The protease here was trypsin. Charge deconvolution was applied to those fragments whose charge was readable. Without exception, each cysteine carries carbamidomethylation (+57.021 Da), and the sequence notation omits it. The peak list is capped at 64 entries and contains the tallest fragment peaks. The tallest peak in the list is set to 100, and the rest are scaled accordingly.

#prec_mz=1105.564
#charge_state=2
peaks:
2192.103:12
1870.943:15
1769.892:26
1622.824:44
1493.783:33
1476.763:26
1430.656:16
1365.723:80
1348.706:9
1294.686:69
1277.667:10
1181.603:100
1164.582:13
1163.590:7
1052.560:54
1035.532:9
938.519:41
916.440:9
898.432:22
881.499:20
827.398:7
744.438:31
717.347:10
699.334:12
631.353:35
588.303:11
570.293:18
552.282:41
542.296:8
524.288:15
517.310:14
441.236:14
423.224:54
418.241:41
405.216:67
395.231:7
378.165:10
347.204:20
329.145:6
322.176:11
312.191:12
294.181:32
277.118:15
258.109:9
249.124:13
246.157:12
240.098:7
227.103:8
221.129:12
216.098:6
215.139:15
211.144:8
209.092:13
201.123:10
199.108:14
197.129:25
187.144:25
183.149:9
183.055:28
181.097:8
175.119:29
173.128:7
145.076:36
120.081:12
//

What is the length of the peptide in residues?
20 residues long.

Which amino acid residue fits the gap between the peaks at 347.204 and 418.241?
The gap is 71.037, which matches alanine (A), residue mass 71.037.

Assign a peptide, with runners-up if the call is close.
1. EPLTFEQAIENGHLNVATAR	0.99

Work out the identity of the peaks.
120.08	F immonium
175.12	y_1+
183.15	internal PL-CO
187.14	internal LT-CO
197.13	internal LT-H2O
199.11	a_2+
209.09	b_2-H2O+
211.14	internal PL
215.14	internal LT
221.13	internal TF-CO
227.10	b_2+
240.10	internal EQ-H2O
246.16	y_2+
249.12	internal TF
258.11	internal EQ
277.12	internal FE
312.19	a_3+
322.18	b_3-H2O+
329.15	internal EQA
347.20	y_3+
378.17	internal TFE
418.24	y_4+
423.22	b_4-H2O+
441.24	b_4+
517.31	y_5+
570.29	b_5-H2O+
588.30	b_5+
631.35	y_6+
699.33	b_6-H2O+
717.35	b_6+
744.44	y_7+
827.40	b_7-H2O+
881.50	y_8+
898.43	b_8-H2O+
916.44	b_8+
938.52	y_9+
1035.53	y_10-NH3+
1052.56	y_10+
1163.59	y_11-H2O+
1164.58	y_11-NH3+
1181.60	y_11+
1277.67	y_12-NH3+
1294.69	y_12+
1348.71	y_13-NH3+
1365.72	y_13+
1476.76	y_14-NH3+
1493.78	y_14+
1622.82	y_15+
1769.89	y_16+
1870.94	y_17+

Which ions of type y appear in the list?
y1, y2, y3, y4, y5, y6, y7, y8, y9, y10, y11, y12, y13, y14, y15, y16 and y17.

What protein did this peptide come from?
Uncharacterized protein LOC118277469 isoform X1 (LOC118277469, A0A9R0EX24, Spodoptera frugiperda), residues 5168 to 5187 (shared; other genes: 2).

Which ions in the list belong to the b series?
b2, b4, b5, b6 and b8.

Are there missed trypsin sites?
None present.